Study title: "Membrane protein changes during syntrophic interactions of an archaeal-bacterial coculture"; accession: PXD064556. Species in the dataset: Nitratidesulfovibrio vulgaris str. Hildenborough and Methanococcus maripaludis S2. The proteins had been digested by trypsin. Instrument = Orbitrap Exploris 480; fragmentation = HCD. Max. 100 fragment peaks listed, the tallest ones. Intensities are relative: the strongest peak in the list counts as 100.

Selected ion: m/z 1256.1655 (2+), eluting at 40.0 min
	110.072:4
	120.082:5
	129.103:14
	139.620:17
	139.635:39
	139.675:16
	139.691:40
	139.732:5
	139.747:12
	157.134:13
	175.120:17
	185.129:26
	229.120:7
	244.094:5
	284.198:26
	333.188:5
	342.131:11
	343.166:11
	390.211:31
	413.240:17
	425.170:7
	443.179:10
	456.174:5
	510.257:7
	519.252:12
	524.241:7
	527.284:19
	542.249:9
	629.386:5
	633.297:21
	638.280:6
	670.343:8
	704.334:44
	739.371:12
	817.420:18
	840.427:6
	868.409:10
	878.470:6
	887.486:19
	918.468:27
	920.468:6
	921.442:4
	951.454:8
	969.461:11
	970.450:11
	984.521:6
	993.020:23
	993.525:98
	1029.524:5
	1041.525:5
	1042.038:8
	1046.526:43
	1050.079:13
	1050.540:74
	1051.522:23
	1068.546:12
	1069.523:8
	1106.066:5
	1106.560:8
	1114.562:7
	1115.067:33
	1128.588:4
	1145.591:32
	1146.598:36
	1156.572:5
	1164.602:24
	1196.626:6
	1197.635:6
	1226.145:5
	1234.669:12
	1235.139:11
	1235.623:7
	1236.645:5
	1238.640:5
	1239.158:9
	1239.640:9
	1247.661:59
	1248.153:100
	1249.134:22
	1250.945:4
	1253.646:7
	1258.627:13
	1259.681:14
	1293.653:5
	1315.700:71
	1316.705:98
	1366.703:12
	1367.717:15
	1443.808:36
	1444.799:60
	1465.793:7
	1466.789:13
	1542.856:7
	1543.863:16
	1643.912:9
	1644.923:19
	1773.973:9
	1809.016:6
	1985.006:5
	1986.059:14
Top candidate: ALVENPDETVKGLVQTIANEGGTR - firm
Mods: none
Elemental formula: C106H179N31O39
Precursor error: +7.5 ppm
Matched intensity: 52%
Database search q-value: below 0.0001
Precursor neutral mass: 2510.316 Da
Order not fixed by the main ion series: A1-L2, P6-D7, G22-T23
Fragment annotation:
prec-NH3 2+ isotope: 1248.153
y13 isotope: 1316.705
y13: 1315.700
prec-NH3 2+: 1247.661
y7: 704.334
y10: 1046.526
y11 isotope: 1146.598
y14: 1443.808
y11: 1145.591
y4: 390.211
y9: 918.468
b3: 284.198
b2: 185.129
y19 2+: 993.020
y6: 633.297
b5: 527.284
y8: 817.420
b4: 413.240
y1: 175.120
a2: 157.134
y5: 519.252
b7: 739.371
b9: 969.461
int(PDE): 342.131
b8: 868.409
int(PDET): 443.179
y16: 1643.912
int(PDETV): 542.249
b9-H2O: 951.454
int(PDETVK): 670.343
y15: 1542.856
y21 2+: 1114.562
b14: 1465.793
b5-NH3: 510.257
b12-H2O: 1235.623
b12: 1253.646
y17-NH3 2+: 878.470
b11 isotope: 1197.635
b11: 1196.626
int(EGG): 244.094
int(ENPD): 456.174
y20-NH3 2+: 1041.525
y3: 333.188